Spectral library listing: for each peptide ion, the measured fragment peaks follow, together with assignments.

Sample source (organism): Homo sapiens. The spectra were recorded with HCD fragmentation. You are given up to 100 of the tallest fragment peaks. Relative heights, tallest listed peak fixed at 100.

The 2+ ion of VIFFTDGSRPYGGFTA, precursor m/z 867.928
120.081; 97 (imm F),
129.102; 12,
136.076; 11 (imm Y),
147.112; 7,
159.091; 9,
173.092; 5 (y2-H2O),
173.128; 4,
175.119; 4,
179.048; 7,
185.165; 100 (a2),
186.123; 15,
191.102; 32 (y2),
201.123; 4,
213.159; 92 (b2),
214.118; 10,
215.138; 4,
218.150; 5,
221.128; 5 (internal-FT-CO),
226.118; 4,
229.154; 5,
232.140; 6,
233.128; 3,
233.165; 6 (internal-IF-CO),
240.097; 4,
243.133; 10,
245.076; 5,
245.128; 4,
247.144; 8,
249.123; 10 (internal-FT),
258.107; 7,
261.158; 10 (internal-IF),
267.148; 36 (internal-FF-CO),
272.171; 4,
291.097; 9,
295.143; 20 (internal-FF),
300.155; 5,
301.160; 5 (internal-GSR),
310.175; 9,
313.185; 4,
315.206; 16,
338.207; 5,
353.181; 5,
356.217; 12,
360.228; 29 (b3),
363.166; 4 (internal-GGFT),
365.217; 14,
378.179; 5 (internal-FFT-H2O),
379.209; 5,
396.190; 6 (internal-FFT),
410.204; 3,
420.139; 14,
450.245; 8,
479.305; 3,
485.280; 3,
494.236; 3,
496.239; 6,
497.243; 7,
503.285; 5,
512.287; 10,
516.313; 10,
522.232; 3 (internal-PYGGF),
537.269; 3,
544.222; 8,
558.259; 4,
567.206; 5,
569.330; 5,
584.264; 4,
609.324; 3,
610.328; 9,
615.302; 4,
625.371; 4,
643.799; 4,
712.327; 9 (y7),
804.400; 4,
811.372; 5,
849.407; 18 (b8-H2O),
850.397; 5,
955.463; 6 (y9),
995.507; 4,
1012.483; 38 (y10),
1020.471; 9,
1023.523; 11 (b9),
1038.466; 8,
1039.483; 3,
1049.514; 3,
1127.511; 23 (y11),
1164.529; 5,
1167.546; 5,
1185.534; 5,
1190.684; 4,
1210.544; 4 (y12-H2O),
1228.558; 49 (y12),
1304.598; 4,
1332.598; 4,
1357.602; 4,
1375.627; 30 (y13),
1397.684; 5 (b13),
1505.663; 3 (y14-NH3),
1516.762; 5,
1522.692; 29 (y14)
Assignment confidence: very strong

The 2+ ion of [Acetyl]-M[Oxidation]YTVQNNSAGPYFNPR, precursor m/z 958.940
136.077; 13 (imm Y),
153.716; 4,
175.120; 8 (y1),
181.159; 4,
190.055; 88 (b1),
201.125; 5 (internal-TV),
212.709; 5,
213.874; 4,
237.125; 7 (internal-YT-CO),
247.109; 9 (internal-YT-H2O),
255.145; 7 (y2-NH3),
265.119; 9 (internal-YT),
272.174; 73 (y2),
294.953; 8,
346.180; 6,
353.120; 20 (b2),
369.189; 10 (y3-NH3),
386.219; 44 (y3),
411.853; 6,
436.157; 100 (b3-H2O),
454.167; 38 (b3),
474.298; 6,
533.285; 28 (y4),
535.226; 62 (b4-H2O),
793.404; 30 (y6),
850.423; 91 (y7),
921.464; 35 (y8),
1008.502; 37 (y9),
1122.546; 34 (y10),
1236.589; 43 (y11),
1347.609; 28 (y12-NH3),
1348.639; 21,
1364.651; 58 (y12),
1463.728; 10 (y13),
1464.714; 9
Assignment confidence: very strong

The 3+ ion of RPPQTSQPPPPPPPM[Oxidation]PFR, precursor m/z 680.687
120.081; 1 (imm F),
126.055; 9,
136.076; 4,
167.118; 5 (internal-PP-CO),
175.119; 4 (y1),
195.113; 9 (internal-PP),
201.086; 2,
213.123; 3,
216.097; 2 (internal-SQ),
234.124; 4,
254.161; 3 (b2),
262.118; 2,
310.175; 2,
316.168; 2,
325.175; 3 (b6-H2O^2),
333.686; 2,
380.197; 2,
380.693; 9 (y6^2),
389.203; 10 (b7-H2O^2),
397.224; 4 (y7-CH4SO^2),
398.209; 17 (b7^2),
425.182; 4,
429.220; 13 (y7^2),
437.727; 2 (b8-H2O^2),
438.225; 4 (b8-NH3^2),
439.743; 2,
445.747; 3 (y8-CH4SO^2),
446.735; 30 (b8^2),
473.279; 2,
477.747; 23 (y8^2),
479.272; 4 (b4),
481.266; 3,
486.257; 3 (b9-H2O^2),
486.753; 5 (b9-NH3^2),
487.247; 2,
494.275; 7 (y9-CH4SO^2),
495.262; 23 (b9^2),
526.273; 32 (y9^2),
529.790; 3,
534.782; 2 (b10-H2O^2),
535.276; 2 (b10-NH3^2),
542.800; 3 (y10-CH4SO^2),
543.789; 20 (b10^2),
550.282; 4,
566.242; 3,
571.317; 4,
574.800; 19 (y10^2),
580.323; 4 (b5),
591.328; 4 (y11-CH4SO^2),
592.314; 3 (b11^2),
620.321; 3,
623.326; 30 (y11^2),
639.312; 2 (internal-PPQTSQ),
649.342; 6 (b6-H2O),
663.334; 3 (y5),
667.353; 6 (b6),
668.348; 2,
671.321; 2,
672.318; 2,
684.383; 4,
696.383; 4 (y6-CH4SO),
708.381; 4,
733.398; 2,
749.408; 2,
750.393; 2,
760.383; 8 (y6),
765.399; 3,
767.416; 28 (a7),
777.397; 5 (b7-H2O),
793.433; 16 (y7-CH4SO),
795.410; 100 (b7),
821.393; 3,
837.418; 4,
857.432; 26 (y7),
861.461; 1,
870.928; 3,
873.448; 2,
890.488; 26 (y8-CH4SO),
892.467; 9 (b8),
920.452; 2,
930.940; 2,
931.454; 2,
936.484; 6,
954.485; 32 (y8),
961.515; 1 (a9),
987.541; 24 (y9-CH4SO),
989.524; 8 (b9),
1051.540; 28 (y9),
1084.595; 9 (y10-CH4SO),
1086.574; 4 (b10),
1099.552; 4,
1119.553; 1,
1148.589; 10 (y10),
1245.635; 1 (y11)
Assignment confidence: very strong